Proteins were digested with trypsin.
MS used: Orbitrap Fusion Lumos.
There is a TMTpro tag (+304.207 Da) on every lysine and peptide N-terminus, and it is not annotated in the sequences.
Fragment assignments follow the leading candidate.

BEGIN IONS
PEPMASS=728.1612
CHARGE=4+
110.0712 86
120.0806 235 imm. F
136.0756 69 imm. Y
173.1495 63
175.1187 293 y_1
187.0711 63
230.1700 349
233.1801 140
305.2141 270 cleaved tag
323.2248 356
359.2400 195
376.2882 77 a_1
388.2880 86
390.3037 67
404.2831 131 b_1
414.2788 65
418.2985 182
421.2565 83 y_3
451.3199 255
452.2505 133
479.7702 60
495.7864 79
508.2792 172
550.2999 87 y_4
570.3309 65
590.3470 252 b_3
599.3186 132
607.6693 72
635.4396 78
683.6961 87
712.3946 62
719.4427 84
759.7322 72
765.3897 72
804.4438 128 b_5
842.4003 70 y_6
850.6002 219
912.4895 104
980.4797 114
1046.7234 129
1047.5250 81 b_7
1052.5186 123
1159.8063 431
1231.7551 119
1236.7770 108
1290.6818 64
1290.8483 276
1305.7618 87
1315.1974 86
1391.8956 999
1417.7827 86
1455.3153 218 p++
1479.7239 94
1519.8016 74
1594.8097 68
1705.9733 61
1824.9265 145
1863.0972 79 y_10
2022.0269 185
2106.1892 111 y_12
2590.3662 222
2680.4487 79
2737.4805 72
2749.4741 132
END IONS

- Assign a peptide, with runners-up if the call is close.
  1) VADVDQDGKVKYEEFVR, 0.99